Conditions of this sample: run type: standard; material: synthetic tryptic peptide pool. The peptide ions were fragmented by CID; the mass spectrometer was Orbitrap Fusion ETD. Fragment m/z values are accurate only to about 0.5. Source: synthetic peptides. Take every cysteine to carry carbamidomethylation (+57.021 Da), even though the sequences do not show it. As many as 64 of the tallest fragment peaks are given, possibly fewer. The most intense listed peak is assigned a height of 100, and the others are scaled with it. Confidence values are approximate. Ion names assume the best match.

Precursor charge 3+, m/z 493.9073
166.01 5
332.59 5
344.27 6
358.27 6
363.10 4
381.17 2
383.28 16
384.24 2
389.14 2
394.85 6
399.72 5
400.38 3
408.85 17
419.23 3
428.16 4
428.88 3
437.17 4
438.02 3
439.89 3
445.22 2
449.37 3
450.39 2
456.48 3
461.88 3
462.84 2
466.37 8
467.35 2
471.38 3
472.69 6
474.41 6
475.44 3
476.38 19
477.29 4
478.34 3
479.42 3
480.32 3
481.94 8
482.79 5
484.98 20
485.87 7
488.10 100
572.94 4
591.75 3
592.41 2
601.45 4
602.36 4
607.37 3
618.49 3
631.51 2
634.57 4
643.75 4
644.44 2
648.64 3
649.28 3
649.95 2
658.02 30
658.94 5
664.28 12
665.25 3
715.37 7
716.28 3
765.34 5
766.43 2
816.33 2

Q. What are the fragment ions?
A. 166.01 = y1 | 607.37 = y5 | 664.28 = y6 | 765.34 = y7 | 383.28 = y7^2 | 715.37 = b6 | 816.33 = b7 | 408.85 = b7^2 | 658.02 = b12^2 | 488.10 = parent-18^3 | 665.25 = y6 13C | 716.28 = b6 13C | 766.43 = y7 13C

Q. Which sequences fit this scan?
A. GHMLYLTGDRGIM(+15.99)
Confidence in the match: 0.99

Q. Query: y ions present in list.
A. y1, y5, y6 and y7.